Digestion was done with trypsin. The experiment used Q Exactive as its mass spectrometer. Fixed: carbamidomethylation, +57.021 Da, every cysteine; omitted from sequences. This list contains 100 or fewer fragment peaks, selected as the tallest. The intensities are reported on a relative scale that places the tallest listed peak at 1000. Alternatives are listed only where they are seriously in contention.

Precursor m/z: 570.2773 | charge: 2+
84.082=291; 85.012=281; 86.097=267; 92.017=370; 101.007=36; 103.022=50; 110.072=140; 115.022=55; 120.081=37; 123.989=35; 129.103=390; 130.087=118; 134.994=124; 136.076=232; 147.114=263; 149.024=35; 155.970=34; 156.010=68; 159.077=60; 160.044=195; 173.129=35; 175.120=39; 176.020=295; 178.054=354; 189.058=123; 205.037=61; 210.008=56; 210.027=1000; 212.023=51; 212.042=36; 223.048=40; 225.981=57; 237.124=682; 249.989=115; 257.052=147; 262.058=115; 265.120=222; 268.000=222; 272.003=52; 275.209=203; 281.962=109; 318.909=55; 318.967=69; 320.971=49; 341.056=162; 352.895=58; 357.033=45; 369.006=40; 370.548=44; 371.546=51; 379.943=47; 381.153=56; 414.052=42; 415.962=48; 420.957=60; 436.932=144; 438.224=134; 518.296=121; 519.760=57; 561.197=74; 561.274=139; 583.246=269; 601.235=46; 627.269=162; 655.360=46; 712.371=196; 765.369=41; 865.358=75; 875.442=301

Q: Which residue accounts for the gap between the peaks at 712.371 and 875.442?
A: Gap: 163.071 | Match: tyrosine (Y) | Residue mass: 163.063

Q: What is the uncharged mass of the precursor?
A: The neutral mass is 1138.540 Da, from (m/z − 1.00728) × 2.

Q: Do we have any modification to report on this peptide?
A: No modifications to list.

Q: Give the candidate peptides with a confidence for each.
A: TYYGHGADKK (confidence 0.99)

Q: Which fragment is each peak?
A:
y1 147.114
y2 275.209
y5 518.296
y6 655.360
y7 712.371
y8 875.442
y8++ 438.224
y9++ 519.760
b2 265.120
b8 865.358
y1-H2O 129.103
y1-NH3 130.087
a2 237.124
parent-H2O++ 561.274
internal-HGAD 381.153
imm. K-NH3 84.082
imm. H 110.072
imm. Y 136.076

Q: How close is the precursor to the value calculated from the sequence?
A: With a calculated m/z of 570.2776, the error comes to -0.6 ppm.

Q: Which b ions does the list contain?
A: b2 and b8.